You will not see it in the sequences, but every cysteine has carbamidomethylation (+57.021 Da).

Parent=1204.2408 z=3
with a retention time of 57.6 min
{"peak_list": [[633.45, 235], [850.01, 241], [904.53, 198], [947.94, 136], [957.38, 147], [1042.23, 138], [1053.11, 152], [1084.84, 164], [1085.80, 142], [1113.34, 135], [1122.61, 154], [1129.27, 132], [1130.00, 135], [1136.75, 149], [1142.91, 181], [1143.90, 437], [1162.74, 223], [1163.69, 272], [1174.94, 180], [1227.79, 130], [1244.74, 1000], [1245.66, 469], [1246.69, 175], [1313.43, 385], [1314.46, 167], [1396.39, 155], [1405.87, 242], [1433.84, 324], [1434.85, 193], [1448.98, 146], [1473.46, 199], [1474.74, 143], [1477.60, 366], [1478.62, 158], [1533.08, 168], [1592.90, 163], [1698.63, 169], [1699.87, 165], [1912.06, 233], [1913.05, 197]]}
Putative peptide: SPENTQSGALSQQIRGEQPQNDPEN(deam)GVDSQLSAK
Posterior probability: 0.40
Also possible: SPENTQSGALSQQIRGEQPQNDPENGVDSQLSAK with an M+1 precursor - 0.25; other - 0.35
Neutral mass: 3609.701 Da
Peak identities (top candidate):
* 633.45 = y6
* 904.53 = y9
* 1245.66 = y12
* 1474.74 = y14
* 1699.87 = y16
* 1313.43 = y24²⁺
* 1405.87 = y26²⁺
* 1433.84 = y27²⁺
* 1477.60 = y28²⁺
* 1912.06 = b18
* 1533.08 = b29²⁺ or y29-H2O²⁺
* 1246.69 = y12 iso1
* 1913.05 = b18 iso1

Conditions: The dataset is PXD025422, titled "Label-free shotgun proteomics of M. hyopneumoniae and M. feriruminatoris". Species in the dataset: Mesomycoplasma hyopneumoniae 232 and Mycoplasma feriruminatoris. Washed cell pellets lysed in urea or SDS (FASP) buffer, reduced, alkylated, digested with Lys-C then trypsin, C18 desalted; nanoLC C18 120 min gradient on LTQ-Orbitrap Velos Pro, positive DDA top-20 CID. Conditions of this sample: strain: 232; material: cells; medium: Hayflick medium without glucose with 0.5% sodium pyruvate; time: 48 h growth. Protease used: trypsin. Instrument = LTQ Orbitrap Velos; fragmentation = CID. The fragment scans are low resolution (about ±0.5 m/z).